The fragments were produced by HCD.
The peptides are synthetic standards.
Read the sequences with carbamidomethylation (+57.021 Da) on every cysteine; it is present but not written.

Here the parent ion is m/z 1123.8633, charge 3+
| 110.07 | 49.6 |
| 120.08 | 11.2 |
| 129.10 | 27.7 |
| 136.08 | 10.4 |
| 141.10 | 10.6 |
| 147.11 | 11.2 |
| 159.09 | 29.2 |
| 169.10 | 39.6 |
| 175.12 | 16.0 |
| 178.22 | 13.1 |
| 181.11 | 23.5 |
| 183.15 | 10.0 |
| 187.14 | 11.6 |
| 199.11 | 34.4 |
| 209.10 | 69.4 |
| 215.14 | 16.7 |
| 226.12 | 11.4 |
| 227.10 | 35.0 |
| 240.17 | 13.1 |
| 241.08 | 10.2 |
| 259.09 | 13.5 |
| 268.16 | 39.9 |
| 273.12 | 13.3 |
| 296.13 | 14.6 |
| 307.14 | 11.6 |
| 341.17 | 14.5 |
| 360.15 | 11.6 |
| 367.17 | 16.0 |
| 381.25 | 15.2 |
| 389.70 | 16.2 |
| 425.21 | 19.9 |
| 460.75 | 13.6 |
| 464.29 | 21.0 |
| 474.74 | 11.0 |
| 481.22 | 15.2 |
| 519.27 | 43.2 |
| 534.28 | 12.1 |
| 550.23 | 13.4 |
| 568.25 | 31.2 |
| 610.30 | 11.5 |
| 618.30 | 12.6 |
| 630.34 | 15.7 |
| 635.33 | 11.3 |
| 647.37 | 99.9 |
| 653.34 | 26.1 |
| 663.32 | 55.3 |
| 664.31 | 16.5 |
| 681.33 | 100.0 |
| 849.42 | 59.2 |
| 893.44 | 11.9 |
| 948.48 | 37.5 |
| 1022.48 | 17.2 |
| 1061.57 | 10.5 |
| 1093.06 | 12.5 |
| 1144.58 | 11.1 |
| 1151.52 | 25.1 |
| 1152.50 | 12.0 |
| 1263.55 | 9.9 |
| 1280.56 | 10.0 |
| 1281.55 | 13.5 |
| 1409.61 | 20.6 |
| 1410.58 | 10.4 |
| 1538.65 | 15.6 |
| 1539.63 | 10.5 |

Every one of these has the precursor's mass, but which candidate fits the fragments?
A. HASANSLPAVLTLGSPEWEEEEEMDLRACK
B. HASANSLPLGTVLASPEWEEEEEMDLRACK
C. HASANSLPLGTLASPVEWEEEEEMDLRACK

A, HASANSLPAVLTLGSPEWEEEEEMDLRACK. The number of matched b and y ions is 22 for A, 19 for B and 19 for C.

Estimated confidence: 99%
Marked peaks: immonium H 110.07, y1-H2O 129.10, int PA-CO 141.10, y1 147.11, immonium W 159.09, int PA 169.10, a2 181.11, int LT-CO 187.14, int PE-CO 199.11, b2 209.10, int LT 215.14, int PE 227.10, int EE-H2O 241.08, int EE 259.09, int PAV 268.16, int SAN 273.12, y2 307.14, b7²⁺ 341.17, b4 367.17, int LPAV 381.25, b8²⁺ 389.70, b9²⁺ 425.21, b10²⁺ 474.74, b5 481.22, y4 534.28, b6-H2O 550.23, b6 568.25, y5-NH3 630.34, y5 647.37, a7 653.34, b7-H2O 663.32, b7-NH3 664.31, b7 681.33, b9 849.42, y7 893.44, b10 948.48, y8 1022.48, b11 1061.57, y9 1151.52, y10-NH3 1263.55, y10 1280.56, y11 1409.61, y12 1538.65